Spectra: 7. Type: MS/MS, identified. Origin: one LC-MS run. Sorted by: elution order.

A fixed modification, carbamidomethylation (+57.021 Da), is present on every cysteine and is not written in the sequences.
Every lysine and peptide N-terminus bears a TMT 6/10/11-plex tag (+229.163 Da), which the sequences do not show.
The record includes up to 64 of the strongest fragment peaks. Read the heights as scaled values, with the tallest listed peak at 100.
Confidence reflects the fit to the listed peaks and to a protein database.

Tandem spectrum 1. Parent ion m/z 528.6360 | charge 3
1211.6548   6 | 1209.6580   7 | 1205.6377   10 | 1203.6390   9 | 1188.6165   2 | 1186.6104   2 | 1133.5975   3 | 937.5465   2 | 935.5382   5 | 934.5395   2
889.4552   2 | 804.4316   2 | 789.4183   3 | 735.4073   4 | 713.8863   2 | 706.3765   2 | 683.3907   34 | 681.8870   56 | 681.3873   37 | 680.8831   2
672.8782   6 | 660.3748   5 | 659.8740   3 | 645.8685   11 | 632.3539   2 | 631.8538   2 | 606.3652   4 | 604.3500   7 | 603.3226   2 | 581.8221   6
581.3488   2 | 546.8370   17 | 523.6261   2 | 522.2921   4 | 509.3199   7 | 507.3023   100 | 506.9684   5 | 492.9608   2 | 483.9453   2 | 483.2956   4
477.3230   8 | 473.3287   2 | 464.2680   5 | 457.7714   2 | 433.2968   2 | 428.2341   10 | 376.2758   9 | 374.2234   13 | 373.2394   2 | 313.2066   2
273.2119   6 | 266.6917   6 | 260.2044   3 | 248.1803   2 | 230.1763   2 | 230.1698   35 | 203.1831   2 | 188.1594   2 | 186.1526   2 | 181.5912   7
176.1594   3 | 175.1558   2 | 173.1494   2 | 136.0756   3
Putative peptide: M(ox)DKEETK - fairly confident, 90%
Peak assignments: [(230.1698, "cleaved tag"), (376.2758, "y1"), (428.2341, "b2-CH4SO"), (477.3230, "y2"), (507.3023, "precursor-CH4SO^3"), (546.8370, "y5^2"), (604.3500, "y6^2"), (606.3652, "y3"), (735.4073, "y4")]

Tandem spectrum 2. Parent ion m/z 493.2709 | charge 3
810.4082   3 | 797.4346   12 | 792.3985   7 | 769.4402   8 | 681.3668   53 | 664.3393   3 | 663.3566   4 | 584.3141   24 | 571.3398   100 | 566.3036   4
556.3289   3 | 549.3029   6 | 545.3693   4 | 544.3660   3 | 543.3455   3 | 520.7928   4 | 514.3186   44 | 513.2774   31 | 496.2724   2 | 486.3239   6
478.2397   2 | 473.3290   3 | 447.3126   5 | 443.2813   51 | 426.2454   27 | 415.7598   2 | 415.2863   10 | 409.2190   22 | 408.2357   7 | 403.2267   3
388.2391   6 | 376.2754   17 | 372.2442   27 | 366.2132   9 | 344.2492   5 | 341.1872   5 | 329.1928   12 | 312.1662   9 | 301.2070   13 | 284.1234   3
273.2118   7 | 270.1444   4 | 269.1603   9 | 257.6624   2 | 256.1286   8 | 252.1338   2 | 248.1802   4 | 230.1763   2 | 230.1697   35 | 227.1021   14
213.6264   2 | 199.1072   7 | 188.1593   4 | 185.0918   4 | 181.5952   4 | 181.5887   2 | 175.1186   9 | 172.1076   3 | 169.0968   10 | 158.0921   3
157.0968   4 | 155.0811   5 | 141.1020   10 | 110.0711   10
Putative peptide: AAAAGPEPASPPGR - confident, 99%
Peak assignments: [(141.1020, "int. PA-CO"), (155.0811, "int. GP"), (157.0968, "int. SP-CO"), (158.0921, "y1-NH3"), (169.0968, "int. PA"), (175.1186, "y1"), (185.0918, "int. SP"), (199.1072, "int. PE-CO"), (213.6264, "y4^2"), (227.1021, "int. PE"), (230.1697, "cleaved tag"), (252.1338, "int. PPG"), (256.1286, "int. PAS"), (273.2118, "a1"), (284.1234, "int. GPE"), (301.2070, "b1"), (312.1662, "y3-NH3"), (329.1928, "y3"), (341.1872, "y7^2"), (344.2492, "a2"), (372.2442, "b2"), (408.2357, "y4-H2O"), (409.2190, "y4-NH3"), (415.2863, "a3"), (426.2454, "y4"), (443.2813, "b3"), (486.3239, "a4"), (513.2774, "y5"), (514.3186, "b4"), (543.3455, "a5"), (566.3036, "y6-H2O"), (571.3398, "b5"), (584.3141, "y6"), (663.3566, "y7-H2O"), (664.3393, "y7-NH3"), (681.3668, "y7"), (769.4402, "a7"), (792.3985, "y8-H2O"), (797.4346, "b7"), (810.4082, "y8")]

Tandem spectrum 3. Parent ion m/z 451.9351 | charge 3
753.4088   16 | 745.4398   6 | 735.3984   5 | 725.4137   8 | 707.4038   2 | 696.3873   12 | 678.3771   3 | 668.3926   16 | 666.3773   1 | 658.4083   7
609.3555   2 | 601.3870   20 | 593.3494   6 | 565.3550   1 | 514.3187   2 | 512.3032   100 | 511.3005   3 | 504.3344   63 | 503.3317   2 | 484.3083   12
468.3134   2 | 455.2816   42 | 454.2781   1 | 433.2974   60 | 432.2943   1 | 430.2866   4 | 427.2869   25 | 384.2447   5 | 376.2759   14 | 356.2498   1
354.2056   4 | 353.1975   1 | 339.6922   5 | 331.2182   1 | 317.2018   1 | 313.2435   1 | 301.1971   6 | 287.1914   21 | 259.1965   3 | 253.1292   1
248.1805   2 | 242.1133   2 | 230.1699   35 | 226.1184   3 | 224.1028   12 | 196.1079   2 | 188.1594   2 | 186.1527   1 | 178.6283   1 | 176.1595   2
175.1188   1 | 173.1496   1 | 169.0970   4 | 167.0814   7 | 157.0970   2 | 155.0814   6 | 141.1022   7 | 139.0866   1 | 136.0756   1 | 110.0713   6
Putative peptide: GPAGPSGPAGK - confident, 99%
Peak assignments: [(141.1022, "int. PA-CO"), (155.0814, "int. GP"), (169.0970, "int. PA"), (224.1028, "int. GPS-H2O"), (226.1184, "int. PAG"), (230.1699, "cleaved tag"), (242.1133, "int. GPS"), (259.1965, "a1"), (287.1914, "b1"), (301.1971, "y4^2"), (356.2498, "a2"), (376.2759, "y1"), (384.2447, "b2"), (427.2869, "a3"), (433.2974, "y2"), (455.2816, "b3"), (484.3083, "a4"), (504.3344, "y3"), (512.3032, "b4"), (601.3870, "y4"), (609.3555, "b5"), (658.4083, "y5"), (668.3926, "a6"), (678.3771, "b6-H2O"), (696.3873, "b6"), (725.4137, "a7"), (735.3984, "b7-H2O"), (745.4398, "y6"), (753.4088, "b7")]

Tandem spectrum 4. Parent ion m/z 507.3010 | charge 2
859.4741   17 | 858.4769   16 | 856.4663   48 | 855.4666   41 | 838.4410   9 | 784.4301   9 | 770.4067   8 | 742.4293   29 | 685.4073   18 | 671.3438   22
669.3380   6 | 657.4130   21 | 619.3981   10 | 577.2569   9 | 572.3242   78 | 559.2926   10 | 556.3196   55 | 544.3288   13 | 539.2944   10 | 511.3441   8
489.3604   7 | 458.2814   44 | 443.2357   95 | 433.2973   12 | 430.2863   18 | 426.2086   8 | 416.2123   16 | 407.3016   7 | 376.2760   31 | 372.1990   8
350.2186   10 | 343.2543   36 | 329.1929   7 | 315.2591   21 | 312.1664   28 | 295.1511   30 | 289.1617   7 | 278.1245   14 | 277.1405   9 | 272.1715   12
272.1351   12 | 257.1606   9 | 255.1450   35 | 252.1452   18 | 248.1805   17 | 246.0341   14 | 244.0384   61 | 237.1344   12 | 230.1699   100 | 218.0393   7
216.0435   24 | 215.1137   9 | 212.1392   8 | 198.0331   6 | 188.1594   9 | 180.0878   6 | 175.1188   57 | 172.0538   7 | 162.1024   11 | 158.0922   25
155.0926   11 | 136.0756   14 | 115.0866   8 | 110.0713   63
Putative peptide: LDNLGPR - confident, 99%
Peak assignments: [(158.0922, "y1-NH3"), (175.1188, "y1"), (230.1699, "cleaved tag"), (255.1450, "y2-NH3"), (272.1715, "y2"), (312.1664, "y3-NH3"), (315.2591, "a1"), (329.1929, "y3"), (343.2543, "b1"), (430.2863, "a2"), (458.2814, "b2"), (539.2944, "y5-NH3"), (544.3288, "a3"), (556.3196, "y5"), (572.3242, "b3"), (657.4130, "a4"), (671.3438, "y6"), (685.4073, "b4"), (742.4293, "b5")]

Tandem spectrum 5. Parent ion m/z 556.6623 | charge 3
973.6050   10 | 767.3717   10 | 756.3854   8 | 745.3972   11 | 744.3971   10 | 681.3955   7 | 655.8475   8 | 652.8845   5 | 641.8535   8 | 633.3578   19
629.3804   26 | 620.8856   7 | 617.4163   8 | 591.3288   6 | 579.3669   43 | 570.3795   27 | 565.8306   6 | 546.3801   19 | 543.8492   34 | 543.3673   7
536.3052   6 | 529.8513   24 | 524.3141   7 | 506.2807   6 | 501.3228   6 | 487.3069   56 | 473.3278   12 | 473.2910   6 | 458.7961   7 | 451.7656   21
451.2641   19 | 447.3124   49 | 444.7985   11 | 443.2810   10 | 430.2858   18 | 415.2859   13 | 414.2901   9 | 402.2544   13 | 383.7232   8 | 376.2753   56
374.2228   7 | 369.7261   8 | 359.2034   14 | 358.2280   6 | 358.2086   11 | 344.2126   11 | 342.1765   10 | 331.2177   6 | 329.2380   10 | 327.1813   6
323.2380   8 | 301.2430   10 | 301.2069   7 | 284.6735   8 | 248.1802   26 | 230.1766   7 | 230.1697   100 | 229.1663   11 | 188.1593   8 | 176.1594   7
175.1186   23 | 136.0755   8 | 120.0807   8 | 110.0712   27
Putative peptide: ALSQHLGVPCK - confident, 99%
Peak assignments: [(110.0712, "imm(H)"), (230.1697, "cleaved tag"), (301.2069, "b1"), (376.2753, "y1"), (383.7232, "b5^2"), (414.2901, "b2"), (451.7656, "y6^2"), (473.3278, "a3"), (501.3228, "b3"), (536.3052, "y2"), (629.3804, "b4"), (633.3578, "y3")]

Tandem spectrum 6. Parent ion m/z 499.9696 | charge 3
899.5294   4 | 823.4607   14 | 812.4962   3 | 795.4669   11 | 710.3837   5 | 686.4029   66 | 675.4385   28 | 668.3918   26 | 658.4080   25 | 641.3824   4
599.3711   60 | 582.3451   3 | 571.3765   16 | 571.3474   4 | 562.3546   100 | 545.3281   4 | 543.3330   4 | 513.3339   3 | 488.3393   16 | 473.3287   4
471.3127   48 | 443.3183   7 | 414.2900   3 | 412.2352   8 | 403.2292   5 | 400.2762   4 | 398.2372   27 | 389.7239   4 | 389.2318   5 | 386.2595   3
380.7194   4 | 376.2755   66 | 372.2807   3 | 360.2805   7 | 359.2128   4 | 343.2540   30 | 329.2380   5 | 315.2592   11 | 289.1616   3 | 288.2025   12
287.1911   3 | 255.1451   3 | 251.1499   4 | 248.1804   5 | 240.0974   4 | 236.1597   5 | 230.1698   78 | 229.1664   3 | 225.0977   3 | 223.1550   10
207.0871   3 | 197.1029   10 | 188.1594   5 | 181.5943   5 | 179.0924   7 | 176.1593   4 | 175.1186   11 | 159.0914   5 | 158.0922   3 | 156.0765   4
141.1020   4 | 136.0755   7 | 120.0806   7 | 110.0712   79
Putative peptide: LQQSHIWK - confident, 99%
Peak assignments: [(110.0712, "imm(H)"), (159.0914, "imm(W)"), (197.1029, "int. SH-CO"), (207.0871, "int. SH-H2O"), (223.1550, "int. HI-CO"), (225.0977, "int. SH"), (230.1698, "cleaved tag"), (251.1499, "int. HI"), (315.2592, "a1"), (343.2540, "b1"), (376.2755, "y1"), (398.2372, "y4-NH3^2"), (403.2292, "b5-H2O^2"), (412.2352, "b5^2"), (443.3183, "a2"), (471.3127, "b2"), (545.3281, "y2-NH3"), (562.3546, "y2"), (571.3765, "a3"), (582.3451, "b3-NH3"), (599.3711, "b3"), (658.4080, "y3-NH3"), (668.3918, "b4-H2O"), (675.4385, "y3"), (686.4029, "b4"), (795.4669, "y4-NH3"), (812.4962, "y4"), (823.4607, "b5"), (899.5294, "y5")]

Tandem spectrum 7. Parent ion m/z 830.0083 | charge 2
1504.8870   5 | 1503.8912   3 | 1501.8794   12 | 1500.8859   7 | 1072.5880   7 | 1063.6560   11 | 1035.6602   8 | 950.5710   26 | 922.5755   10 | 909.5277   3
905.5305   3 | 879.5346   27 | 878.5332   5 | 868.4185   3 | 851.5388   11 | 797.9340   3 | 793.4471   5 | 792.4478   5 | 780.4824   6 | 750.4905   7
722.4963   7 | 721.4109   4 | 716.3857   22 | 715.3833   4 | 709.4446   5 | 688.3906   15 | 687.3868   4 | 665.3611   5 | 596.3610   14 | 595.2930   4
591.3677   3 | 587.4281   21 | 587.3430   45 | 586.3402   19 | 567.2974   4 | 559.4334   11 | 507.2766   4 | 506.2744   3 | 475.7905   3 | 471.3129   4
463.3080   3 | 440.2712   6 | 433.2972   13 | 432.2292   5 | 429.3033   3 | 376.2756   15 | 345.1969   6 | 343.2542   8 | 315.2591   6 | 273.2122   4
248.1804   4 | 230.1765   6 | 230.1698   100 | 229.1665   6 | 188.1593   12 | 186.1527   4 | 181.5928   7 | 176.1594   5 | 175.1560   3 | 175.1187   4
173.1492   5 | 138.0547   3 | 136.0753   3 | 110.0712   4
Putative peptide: KYEAIYGK - confident, 99%
Peak assignments: [(136.0753, "imm(Y)"), (230.1698, "cleaved tag"), (376.2756, "y1"), (433.2972, "y2"), (475.7905, "b4^2"), (559.4334, "a1"), (587.4281, "b1"), (596.3610, "y3"), (709.4446, "y4"), (722.4963, "a2"), (750.4905, "b2"), (780.4824, "y5"), (851.5388, "a3"), (879.5346, "b3"), (909.5277, "y6"), (922.5755, "a4"), (950.5710, "b4"), (1035.6602, "a5"), (1063.6560, "b5"), (1072.5880, "y7")]

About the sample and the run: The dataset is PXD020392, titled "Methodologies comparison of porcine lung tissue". In terms of species, the sample is from Sus scrofa domesticus. The study compares lung proteomes of control pigs and pigs that breathed hydrogen sulfide, using this as a test case for MS2, SPS-MS3 and real-time-search MS3 acquisition of TMT-labelled peptides. All conditions are pooled in one TMT 11-plex, so each run holds a mix of control and H2S samples and differs only in acquisition method. Sample conditions: material: lung tissue; tmt mix: control and hydrogen sulfide inhalation lung samples; fraction: fraction 4. The peptides come from proteins digested with trypsin. Fragmentation was carried out by HCD, with Orbitrap Fusion Lumos as the instrument.